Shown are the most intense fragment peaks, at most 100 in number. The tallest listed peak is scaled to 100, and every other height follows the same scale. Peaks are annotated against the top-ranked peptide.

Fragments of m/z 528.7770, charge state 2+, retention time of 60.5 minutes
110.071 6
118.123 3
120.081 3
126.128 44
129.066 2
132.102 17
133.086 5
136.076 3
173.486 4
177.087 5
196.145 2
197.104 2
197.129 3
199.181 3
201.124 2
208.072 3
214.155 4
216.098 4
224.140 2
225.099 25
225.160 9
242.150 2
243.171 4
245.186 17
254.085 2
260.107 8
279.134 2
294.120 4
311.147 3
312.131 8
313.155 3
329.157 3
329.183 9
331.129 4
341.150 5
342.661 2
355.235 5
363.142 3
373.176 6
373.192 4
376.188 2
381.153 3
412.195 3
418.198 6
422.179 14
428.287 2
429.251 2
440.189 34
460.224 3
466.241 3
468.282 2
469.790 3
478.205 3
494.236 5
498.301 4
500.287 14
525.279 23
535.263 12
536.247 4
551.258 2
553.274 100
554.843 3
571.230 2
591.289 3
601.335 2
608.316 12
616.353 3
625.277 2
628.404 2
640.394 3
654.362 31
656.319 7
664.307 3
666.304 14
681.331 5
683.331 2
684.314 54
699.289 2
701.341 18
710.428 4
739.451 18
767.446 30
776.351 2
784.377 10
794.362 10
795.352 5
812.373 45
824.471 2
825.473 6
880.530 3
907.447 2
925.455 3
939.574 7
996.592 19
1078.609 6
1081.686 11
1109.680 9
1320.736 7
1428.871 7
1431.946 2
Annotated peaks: 132.102: y1 +I, 245.186: y2 +L, 225.099: b2 +SH, 312.131: b3 +S, 440.189: b4 +Q, 553.274: b5 +L, 684.314: b6 +M, 342.661: b6^2+, 812.373: b7 +Q, 925.455: b8 +L, 355.235: y3-18, 294.120: b3-18, 422.179: b4-18, 535.263: b5-18, 536.247: b5-17, 666.304: b6-18, 794.362: b7-18, 795.352: b7-17, 907.447: b8-18, 197.104: a2, 412.195: a4, 525.279: a5, 656.319: a6, 784.377: a7, 214.155: internal QL-28, 216.098: internal SQ, 242.150: internal QL, 260.107: internal MQ, 329.183: internal SQL, 373.192: internal QLM, 460.224: internal SQLM, 466.241: internal HSQL, 110.071: immonium H
Interpretation: SHSQLMQLI
Reliability: secure, 99%
Other candidates: none found
Theoretical neutral mass: 1055.5434 Da
Precursor mass error: -3.7 ppm
Intensity explained: 53%
Backbone bonds with an ion: 7 of 8
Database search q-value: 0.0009
Protein match: Proteasomal ubiquitin receptor ADRM1 (ADRM1, Q16186)
Organism: Homo sapiens
Precursor neutral mass: 1055.539 Da
Order not shown by the fragments: S1-H2

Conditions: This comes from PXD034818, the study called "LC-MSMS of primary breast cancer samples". Sample organism: Homo sapiens. Sample details: material: primary breast tumour tissue; clinical group: breast cancer; treatment: none (no chemotherapy before resection); extract: MHC class I-associated peptides. The experiment did not involve protease digestion of the sample. Tandem mass spectra were obtained on Orbitrap Fusion.